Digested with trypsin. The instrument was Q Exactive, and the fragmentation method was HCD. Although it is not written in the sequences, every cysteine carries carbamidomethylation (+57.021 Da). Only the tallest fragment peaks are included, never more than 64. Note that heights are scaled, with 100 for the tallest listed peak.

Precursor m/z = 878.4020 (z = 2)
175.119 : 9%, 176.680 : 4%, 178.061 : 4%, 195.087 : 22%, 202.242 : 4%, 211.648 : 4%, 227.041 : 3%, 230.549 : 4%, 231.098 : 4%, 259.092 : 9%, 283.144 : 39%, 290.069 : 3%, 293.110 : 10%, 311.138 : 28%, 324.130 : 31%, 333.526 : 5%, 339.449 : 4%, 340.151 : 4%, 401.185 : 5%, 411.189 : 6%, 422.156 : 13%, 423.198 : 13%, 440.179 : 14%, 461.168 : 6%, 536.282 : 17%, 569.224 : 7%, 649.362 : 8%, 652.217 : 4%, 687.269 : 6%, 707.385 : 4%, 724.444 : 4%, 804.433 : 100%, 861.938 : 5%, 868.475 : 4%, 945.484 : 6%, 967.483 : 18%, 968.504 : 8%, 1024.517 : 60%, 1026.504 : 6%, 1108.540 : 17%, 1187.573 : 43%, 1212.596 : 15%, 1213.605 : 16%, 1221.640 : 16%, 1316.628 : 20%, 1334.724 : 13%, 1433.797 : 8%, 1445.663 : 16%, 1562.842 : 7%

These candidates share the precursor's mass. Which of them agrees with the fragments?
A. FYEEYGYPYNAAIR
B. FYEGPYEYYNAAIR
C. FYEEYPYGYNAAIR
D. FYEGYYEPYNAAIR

(A)

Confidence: 0.99
Identified fragments: y1 = 175.119 | int(EE-CO) = 231.098 | int(EE) = 259.092 | a2 = 283.144 | int(YE) = 293.110 | b2 = 311.138 | int(YEE) = 422.156 | b3 = 440.179 | b4 = 569.224 | y6 = 707.385 | y7 = 804.433 | y8 = 967.483 | y9 = 1024.517 | y10 = 1187.573 | y11 = 1316.628 | y12 = 1445.663
Looks chimeric with: GHEVLLYDINEEVVK (2+, m/z 878.96): b2 = 195.087 | b3 = 324.130 | b4 = 423.198 | b5 = 536.282 | b6 = 649.362 | y8 = 945.484 | y10 = 1221.640